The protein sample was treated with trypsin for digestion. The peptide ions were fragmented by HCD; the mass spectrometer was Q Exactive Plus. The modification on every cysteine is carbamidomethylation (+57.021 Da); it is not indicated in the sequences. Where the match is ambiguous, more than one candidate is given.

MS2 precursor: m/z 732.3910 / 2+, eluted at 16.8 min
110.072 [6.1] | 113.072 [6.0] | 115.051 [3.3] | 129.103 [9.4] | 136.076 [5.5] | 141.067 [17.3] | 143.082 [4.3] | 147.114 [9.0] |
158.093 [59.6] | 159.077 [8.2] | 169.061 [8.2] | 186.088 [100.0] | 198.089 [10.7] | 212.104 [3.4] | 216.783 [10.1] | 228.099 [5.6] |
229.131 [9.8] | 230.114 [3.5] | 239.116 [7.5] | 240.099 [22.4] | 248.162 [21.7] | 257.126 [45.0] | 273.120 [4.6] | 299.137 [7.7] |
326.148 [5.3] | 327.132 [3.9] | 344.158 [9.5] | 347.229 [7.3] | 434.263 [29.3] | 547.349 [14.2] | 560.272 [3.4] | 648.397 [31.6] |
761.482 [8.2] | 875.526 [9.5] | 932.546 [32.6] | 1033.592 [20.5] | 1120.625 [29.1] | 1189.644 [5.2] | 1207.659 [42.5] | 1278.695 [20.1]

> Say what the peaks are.
- 147.114: y1+
- 248.162: y2+
- 347.229: y3+
- 434.263: y4+
- 547.349: y5+
- 648.397: y6+
- 761.482: y7+
- 875.526: y8+
- 932.546: y9+
- 1033.592: y10+
- 1120.625: y11+
- 1207.659: y12+
- 1278.695: y13+
- 186.088: b2+
- 257.126: b3+
- 344.158: b4+
- 129.103: y1-H2O+
- 1189.644: y12-H2O+
- 169.061: b2-NH3+
- 239.116: b3-H2O+
- 240.099: b3-NH3+
- 326.148: b4-H2O+
- 327.132: b4-NH3+
- 158.093: a2+
- 229.131: a3+
- 141.067: int(AS-H2O)
- 143.082: int(AA)
- 159.077: int(AS)
- 212.104: int(AAS-H2O)
- 230.114: int(AAS)
- 273.120: int(TGN)

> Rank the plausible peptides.
NAASSTGNITLSVTK
Certainty: confident

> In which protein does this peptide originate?
33 kDa subunit of oxygen evolving system of photosystem II (ZEAMMB73_Zm00001d014564, A0A1D6GU53), residues 318 to 332 (shared; other genes: 3).

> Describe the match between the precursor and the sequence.
The calculated m/z comes out at 732.3886, for an error of +3.2 ppm.